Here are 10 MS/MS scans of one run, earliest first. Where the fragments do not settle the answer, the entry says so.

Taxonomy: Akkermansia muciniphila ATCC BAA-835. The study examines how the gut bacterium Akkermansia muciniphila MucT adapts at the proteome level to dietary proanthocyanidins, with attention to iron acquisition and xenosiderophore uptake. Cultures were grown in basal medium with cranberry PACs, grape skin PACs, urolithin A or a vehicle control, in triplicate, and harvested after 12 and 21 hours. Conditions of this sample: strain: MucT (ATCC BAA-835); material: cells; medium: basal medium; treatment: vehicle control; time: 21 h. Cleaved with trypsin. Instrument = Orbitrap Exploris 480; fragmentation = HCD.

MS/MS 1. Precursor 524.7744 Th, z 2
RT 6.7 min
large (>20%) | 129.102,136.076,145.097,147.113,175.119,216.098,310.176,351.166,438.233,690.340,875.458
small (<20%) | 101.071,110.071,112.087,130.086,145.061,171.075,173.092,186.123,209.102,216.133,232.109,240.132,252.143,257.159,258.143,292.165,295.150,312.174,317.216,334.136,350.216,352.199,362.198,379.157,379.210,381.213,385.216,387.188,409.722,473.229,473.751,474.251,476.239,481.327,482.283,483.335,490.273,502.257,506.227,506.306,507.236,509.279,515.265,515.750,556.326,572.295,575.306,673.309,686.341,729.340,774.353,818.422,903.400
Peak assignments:
147.11  y1
362.20  y3
476.24  y4
575.31  y5
690.34  y6
818.42  y7
409.72  y7²⁺
875.46  y8
438.23  y8²⁺
473.75  y9²⁺
173.09  b2
473.23  b5
572.30  b6
686.34  b7
387.19  b8²⁺
129.10  y1-H2O
130.09  y1-NH3
257.16  y2-H2O
258.14  y2-NH3
673.31  y6-NH3
145.10  a2
515.27  parent-H2O²⁺
515.75  parent-NH3²⁺
101.07  Imm-Q
474.25  y9²⁺ isotope
Peptide candidates:
  TAGKDVNSQK as its M+1 isotope (prob. 99%)
Modifications: none | Formula: C42H74N14O17 | Measured neutral mass: 1047.534 Da (M+1 peak)

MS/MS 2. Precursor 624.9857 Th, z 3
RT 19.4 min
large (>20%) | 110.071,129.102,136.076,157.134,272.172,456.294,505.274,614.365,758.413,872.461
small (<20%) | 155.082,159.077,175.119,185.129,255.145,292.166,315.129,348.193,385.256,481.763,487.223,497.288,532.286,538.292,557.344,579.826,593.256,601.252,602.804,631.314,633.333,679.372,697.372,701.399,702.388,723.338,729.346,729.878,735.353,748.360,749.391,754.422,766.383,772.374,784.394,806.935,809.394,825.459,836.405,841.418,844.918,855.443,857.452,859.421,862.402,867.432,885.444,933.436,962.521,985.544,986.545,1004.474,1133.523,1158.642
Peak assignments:
175.12  y1
505.27  y5
633.33  y6
748.36  y7
862.40  y8
933.44  y9
1004.47  y10
1133.52  y11
631.31  y12²⁺
809.39  y15²⁺
844.92  y16²⁺
185.13  b2
836.41  y16-NH3²⁺
157.13  a2
315.13  internal-ANE
Peptide candidates:
  ALANEIKEAANN[Deamidated]QGSSVR (prob. 95%)
Modifications: deamidation on N12 | Formula: C76H129N25O30 | Measured neutral mass: 1871.935 Da

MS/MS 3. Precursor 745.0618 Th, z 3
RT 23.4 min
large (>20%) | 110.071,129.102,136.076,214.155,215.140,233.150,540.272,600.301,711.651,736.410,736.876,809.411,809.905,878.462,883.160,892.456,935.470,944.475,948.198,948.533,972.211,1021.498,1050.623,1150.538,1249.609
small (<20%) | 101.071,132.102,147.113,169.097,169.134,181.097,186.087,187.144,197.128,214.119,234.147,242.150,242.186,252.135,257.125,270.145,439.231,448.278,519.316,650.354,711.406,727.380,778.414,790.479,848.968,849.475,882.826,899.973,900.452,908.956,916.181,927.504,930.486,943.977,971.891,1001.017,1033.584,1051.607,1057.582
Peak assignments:
132.10  y1
233.15  y2
242.19  b2
927.50  b9
809.91  b15²⁺
908.96  b17²⁺
944.48  b18²⁺
1001.02  b19²⁺
215.14  y2-H2O
736.88  b14-NH3²⁺
935.47  b18-H2O²⁺
252.14  internal-PTA-H2O
270.15  internal-PTA
101.07  Imm-Q
110.07  Imm-H
136.08  Imm-Y
Peptide candidates:
  LKVYAGASHPHEAQQ[Deamidated]PTAITL (prob. 50%)
  LKVYAGASHPHEAQ[Deamidated]QPTAITL (prob. 35%)
Measured neutral mass: 2232.164 Da

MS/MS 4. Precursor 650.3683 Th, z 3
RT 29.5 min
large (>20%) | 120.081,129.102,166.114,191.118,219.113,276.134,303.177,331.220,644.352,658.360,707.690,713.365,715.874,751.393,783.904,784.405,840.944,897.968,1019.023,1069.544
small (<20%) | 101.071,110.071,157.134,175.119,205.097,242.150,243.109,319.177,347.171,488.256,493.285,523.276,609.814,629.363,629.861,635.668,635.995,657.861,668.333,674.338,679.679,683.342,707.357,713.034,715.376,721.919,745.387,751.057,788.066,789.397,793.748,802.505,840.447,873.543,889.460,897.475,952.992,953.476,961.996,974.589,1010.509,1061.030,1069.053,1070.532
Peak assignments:
802.51  y8
873.54  y9
974.59  y10
674.34  b6
488.26  b9²⁺
609.81  b12²⁺
129.10  y1-H2O
751.39  b15-H2O²⁺
110.07  Imm-H
Peptide candidates:
  HVDHGKTSLTAAITSVLAK (prob. 70%)
Measured neutral mass: 1948.083 Da

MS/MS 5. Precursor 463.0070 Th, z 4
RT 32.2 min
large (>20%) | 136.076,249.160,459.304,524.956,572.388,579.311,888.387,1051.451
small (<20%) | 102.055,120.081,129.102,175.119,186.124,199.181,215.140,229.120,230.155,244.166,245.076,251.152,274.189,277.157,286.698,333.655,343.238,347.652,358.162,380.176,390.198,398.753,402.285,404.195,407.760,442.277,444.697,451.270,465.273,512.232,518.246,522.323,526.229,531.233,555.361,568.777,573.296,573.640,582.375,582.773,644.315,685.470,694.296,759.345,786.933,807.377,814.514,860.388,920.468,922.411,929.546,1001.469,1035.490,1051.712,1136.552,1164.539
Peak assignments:
175.12  y1
274.19  y2
402.29  y3
459.30  y4
230.16  y4²⁺
572.39  y5
286.70  y5²⁺
685.47  y6
343.24  y6²⁺
814.51  y7
407.76  y7²⁺
929.55  y8
465.27  y8²⁺
786.93  y13²⁺
524.96  y13³⁺
579.31  y14³⁺
277.16  b2
807.38  b6
404.20  b6²⁺
920.47  b7
1035.49  b8
518.25  b8²⁺
1164.54  b9
582.77  b9²⁺
442.28  y4-NH3
555.36  y5-NH3
398.75  y7-H2O²⁺
249.16  a2
186.12  internal-GK
229.12  internal-ID
245.08  internal-DE
358.16  internal-EID
531.23  internal-C[Propionamide]RAE
102.06  Imm-E
136.08  Imm-Y
Peptide candidates:
  LYC[Propionamide]RAEIDEILGKVR (prob. 70%)
Measured neutral mass: 1847.999 Da

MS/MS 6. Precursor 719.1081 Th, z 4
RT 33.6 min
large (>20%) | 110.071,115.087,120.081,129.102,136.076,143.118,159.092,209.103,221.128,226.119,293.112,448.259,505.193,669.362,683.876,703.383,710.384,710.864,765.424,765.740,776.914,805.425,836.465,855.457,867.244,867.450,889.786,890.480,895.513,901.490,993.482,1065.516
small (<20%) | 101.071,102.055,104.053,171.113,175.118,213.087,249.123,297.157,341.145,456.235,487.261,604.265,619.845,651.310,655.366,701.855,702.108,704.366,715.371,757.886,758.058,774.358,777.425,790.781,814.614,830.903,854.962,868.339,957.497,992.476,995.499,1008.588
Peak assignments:
175.12  y1
456.24  y4
895.51  y8
448.26  y8²⁺
1008.59  y9
619.85  y11²⁺
655.37  y12²⁺
683.88  y13²⁺
776.91  y14²⁺
805.43  y15²⁺
854.96  y16²⁺
890.48  y17²⁺
868.34  b7
213.09  b2-H2O
505.19  b4-H2O
604.27  b5-H2O
102.06  a1
297.16  internal-PQA
341.15  internal-DPQ
101.07  Imm-Q
104.05  Imm-M
110.07  Imm-H
136.08  Imm-Y
159.09  Imm-W
855.46  y16²⁺ isotope
Peptide candidates:
  ETYEVMDPQAVGWGATELPLTKHSGR as its M+1 isotope (prob. 90%)
Modifications: none | Formula: C126H194N34O41S | Measured neutral mass: 2872.403 Da (M+1 peak)

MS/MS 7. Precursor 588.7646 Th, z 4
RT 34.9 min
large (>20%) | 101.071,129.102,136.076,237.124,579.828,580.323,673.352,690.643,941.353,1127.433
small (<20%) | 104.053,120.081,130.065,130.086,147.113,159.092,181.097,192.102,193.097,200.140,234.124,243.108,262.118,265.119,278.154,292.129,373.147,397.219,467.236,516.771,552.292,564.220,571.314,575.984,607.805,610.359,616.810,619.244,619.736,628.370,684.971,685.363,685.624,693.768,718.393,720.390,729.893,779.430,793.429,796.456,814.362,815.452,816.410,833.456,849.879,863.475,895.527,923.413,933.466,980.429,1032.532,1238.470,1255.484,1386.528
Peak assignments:
147.11  y1
941.35  y8
1127.43  y9
564.22  y9²⁺
1255.48  y10
1386.53  y11
693.77  y11²⁺
814.36  y13²⁺
849.88  y14²⁺
923.41  y15²⁺
980.43  y16²⁺
265.12  b2
129.10  y1-H2O
130.09  y1-NH3
1238.47  y10-NH3
619.24  y10-H2O²⁺
619.74  y10-NH3²⁺
237.12  a2
200.14  internal-AK
234.12  internal-NF-CO
243.11  internal-QN
262.12  internal-NF
292.13  internal-YQ
101.07  Imm-Q
104.05  Imm-M
120.08  Imm-F
136.08  Imm-Y
159.09  Imm-W
Peptide candidates:
  TYQNFAKLMQWCDDCT[Dehydrated]KM[Oxidation]K (prob. 50%)
  TYQNFAKLMQWCD[Dehydrated]DCTKM[Oxidation]K (prob. 20%)
  TYQNFAKLMQWCDD[Dehydrated]CTKM[Oxidation]K (prob. 20%)
Measured neutral mass: 2351.029 Da

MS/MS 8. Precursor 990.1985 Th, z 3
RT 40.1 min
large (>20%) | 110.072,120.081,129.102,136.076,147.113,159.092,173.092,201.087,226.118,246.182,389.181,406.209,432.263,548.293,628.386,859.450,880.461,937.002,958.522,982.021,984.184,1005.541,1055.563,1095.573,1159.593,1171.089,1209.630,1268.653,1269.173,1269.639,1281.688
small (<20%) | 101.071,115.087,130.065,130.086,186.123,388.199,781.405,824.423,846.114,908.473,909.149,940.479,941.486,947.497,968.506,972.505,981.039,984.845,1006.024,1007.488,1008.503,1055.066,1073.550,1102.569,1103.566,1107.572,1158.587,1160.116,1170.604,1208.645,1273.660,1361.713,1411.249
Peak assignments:
147.11  y1
246.18  y2
432.26  y3
628.39  y5
859.45  y8
958.52  y9
1095.57  y10
548.29  y10²⁺
1208.65  y11
981.04  y17²⁺
1281.69  y22²⁺
909.15  y23³⁺
406.21  b3
1007.49  b8
880.46  b14²⁺
937.00  b15²⁺
1005.54  b16²⁺
1055.07  b17²⁺
1170.60  b20²⁺
1268.65  b22²⁺
1361.71  b23²⁺
1411.25  b24²⁺
129.10  y1-H2O
130.09  y1-NH3
941.49  y9-NH3
226.12  b2-NH3
388.20  b3-H2O
389.18  b3-NH3
984.18  parent-NH3³⁺
110.07  Imm-H
120.08  Imm-F
136.08  Imm-Y
159.09  Imm-W
1055.56  b17²⁺ isotope
Peptide candidates:
  KNYPFLEDHNIKFLIHVCGAPVWVK as its M+1 isotope (prob. 90%)
Modifications: none | Formula: C142H211N35O33S | Measured neutral mass: 2967.574 Da (M+1 peak)

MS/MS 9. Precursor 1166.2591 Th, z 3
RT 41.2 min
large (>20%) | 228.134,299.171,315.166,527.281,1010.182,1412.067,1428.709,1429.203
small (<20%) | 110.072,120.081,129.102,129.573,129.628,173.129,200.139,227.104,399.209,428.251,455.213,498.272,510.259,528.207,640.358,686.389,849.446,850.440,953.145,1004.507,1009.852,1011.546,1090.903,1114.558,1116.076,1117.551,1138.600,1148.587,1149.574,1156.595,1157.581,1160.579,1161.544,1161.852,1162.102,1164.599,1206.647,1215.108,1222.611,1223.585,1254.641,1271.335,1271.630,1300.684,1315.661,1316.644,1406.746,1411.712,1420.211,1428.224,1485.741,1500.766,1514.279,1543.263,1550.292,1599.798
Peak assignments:
1116.08  y21²⁺
1164.60  y22²⁺
228.13  b2
299.17  b3
527.28  b5
640.36  b6
129.10  y1-H2O
510.26  b5-NH3
849.45  b8-NH3
1149.57  b10-H2O
200.14  a2
110.07  Imm-H
Peptide candidates:
  NLALDLPEWDPTLCIQCGKCTAVCPHAVIRSK as its M+2 isotope (prob. 60%)
Measured neutral mass: 3495.755 Da (M+2 peak)

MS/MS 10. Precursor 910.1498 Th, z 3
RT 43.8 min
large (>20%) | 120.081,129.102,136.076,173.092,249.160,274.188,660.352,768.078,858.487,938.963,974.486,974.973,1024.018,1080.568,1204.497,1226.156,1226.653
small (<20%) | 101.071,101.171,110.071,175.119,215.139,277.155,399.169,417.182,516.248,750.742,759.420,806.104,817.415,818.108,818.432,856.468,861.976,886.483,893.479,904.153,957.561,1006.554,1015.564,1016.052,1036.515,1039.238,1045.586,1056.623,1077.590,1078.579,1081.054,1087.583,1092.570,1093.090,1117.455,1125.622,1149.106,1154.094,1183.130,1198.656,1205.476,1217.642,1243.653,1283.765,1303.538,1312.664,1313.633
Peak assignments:
175.12  y1
893.48  y7
1006.55  y8
1077.59  y9
1015.56  y17²⁺
1125.62  y19²⁺
1183.13  y20²⁺
1226.65  y21²⁺
277.16  b2
1217.64  y21-H2O²⁺
817.42  b14-H2O²⁺
974.49  b17-NH3²⁺
249.16  a2
904.15  parent-H2O³⁺
136.08  Imm-Y
Peptide candidates:
  YISDGYTLERN[Deamidated]LPKALEYLEIAR (prob. 80%)
Measured neutral mass: 2727.428 Da